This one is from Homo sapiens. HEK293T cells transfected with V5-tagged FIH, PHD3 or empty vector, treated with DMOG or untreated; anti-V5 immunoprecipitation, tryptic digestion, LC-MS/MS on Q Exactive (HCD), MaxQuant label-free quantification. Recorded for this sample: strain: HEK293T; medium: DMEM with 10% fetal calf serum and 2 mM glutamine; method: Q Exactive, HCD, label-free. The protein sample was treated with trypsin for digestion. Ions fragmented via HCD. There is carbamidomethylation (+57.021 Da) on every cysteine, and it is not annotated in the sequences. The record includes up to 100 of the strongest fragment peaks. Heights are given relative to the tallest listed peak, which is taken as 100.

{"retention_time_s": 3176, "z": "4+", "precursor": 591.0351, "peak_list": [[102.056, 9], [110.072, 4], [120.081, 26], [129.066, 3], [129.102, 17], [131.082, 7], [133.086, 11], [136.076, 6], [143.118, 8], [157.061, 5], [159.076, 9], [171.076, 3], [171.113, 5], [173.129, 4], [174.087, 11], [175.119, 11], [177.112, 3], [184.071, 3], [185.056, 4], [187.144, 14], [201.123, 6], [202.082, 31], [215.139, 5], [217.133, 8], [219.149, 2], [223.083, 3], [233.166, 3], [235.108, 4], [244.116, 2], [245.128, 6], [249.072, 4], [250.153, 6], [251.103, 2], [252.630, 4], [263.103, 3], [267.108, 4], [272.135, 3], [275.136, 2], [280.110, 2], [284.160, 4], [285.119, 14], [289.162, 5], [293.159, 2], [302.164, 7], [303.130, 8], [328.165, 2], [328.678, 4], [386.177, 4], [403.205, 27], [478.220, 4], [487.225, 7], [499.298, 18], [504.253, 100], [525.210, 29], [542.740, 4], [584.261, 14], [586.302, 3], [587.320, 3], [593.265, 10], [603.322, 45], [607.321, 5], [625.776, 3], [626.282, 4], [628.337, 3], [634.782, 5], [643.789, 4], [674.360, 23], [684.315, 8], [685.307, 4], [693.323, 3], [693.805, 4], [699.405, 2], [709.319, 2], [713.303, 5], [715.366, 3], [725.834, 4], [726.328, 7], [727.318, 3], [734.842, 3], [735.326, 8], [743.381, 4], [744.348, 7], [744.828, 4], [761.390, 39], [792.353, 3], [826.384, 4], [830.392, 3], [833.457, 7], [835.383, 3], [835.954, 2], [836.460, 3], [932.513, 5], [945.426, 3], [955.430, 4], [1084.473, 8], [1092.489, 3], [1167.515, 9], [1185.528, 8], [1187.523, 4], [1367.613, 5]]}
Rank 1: NSTPFMAEHLEETLSAVTNNR (99%)
PTMs: none
Elemental formula: C99H157N29O36S
Calculated mass: 2360.1067 Da
Mass error: +2.0 ppm
Intensity explained: 62%
Bond coverage: 10 of 20
Source protein: Eukaryotic translation initiation factor 4E transporter (EIF4ENIF1, Q9NRA8)
Protein positions: 453-473
Observed mass: 2360.111 Da
Order not fixed by the main ion series: N1-S2, P4-E12, T13-L14
Identified fragments: 102.056 imm. E | 110.072 imm. H | 120.081 imm. F | 131.082 int(SA-28) | 143.118 int(AV-28) | 159.076 int(SA) | 171.113 int(AV) | 173.129 int(LS-28) | 174.087 a2 | 175.119 y1 | 184.071 b2-18 | 185.056 b2-17 | 187.144 int(TL-28) | 201.123 int(LS) | 202.082 b2 | 215.139 int(TL) | 217.133 int(PF-28) | 244.116 y4-17^2 | 245.128 int(PF) | 252.630 y4^2 | 267.108 int(EH) | 272.135 y2-17 | 275.136 a3 | 285.119 b3-18 | 289.162 y2 | 293.159 y5-18^2 | 302.164 y5^2 | 303.130 b3 | 328.678 y6-18^2 | 386.177 y3-17 | 403.205 y3 | 487.225 y4-17 | 504.253 y4 | 603.322 y5 | 674.360 y6 | 693.805 b12^2 | 713.303 int(PFMAEH) | 735.326 b13-18^2 | 743.381 y7-18 | 761.390 y7 | 792.353 b14-17^2 | 835.383 b15-18^2